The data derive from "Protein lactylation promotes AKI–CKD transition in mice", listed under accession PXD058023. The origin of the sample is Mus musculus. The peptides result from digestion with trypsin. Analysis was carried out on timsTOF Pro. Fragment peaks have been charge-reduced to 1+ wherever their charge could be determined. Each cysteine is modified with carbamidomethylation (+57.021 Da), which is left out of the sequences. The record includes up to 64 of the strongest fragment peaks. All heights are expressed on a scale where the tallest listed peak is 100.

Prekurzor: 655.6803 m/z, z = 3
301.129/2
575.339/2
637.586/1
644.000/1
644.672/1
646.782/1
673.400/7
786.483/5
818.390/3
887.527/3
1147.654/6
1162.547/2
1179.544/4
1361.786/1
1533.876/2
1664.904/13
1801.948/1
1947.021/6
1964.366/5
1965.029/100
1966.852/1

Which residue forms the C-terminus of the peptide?
That is arginine (R).

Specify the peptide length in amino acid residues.
16 amino acid residues.

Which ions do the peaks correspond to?
673.400 (y6); 786.483 (y7 +I); 887.527 (y8 +T); 1147.654 (y10 +PY); 1361.786 (y11 +K[hydroxyisobutyryl]); 1533.876 (y13 +AT); 1664.904 (y14 +M); 1801.948 (y15 +H); 301.129 (b2 +YH); 818.390 (b6); 1179.544 (b9 +PYT); 1162.547 (b9-NH3); 1965.029 (precursor)

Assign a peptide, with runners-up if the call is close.
YHMATK[hydroxyisobutyryl]PYTIVSSKPR (90%)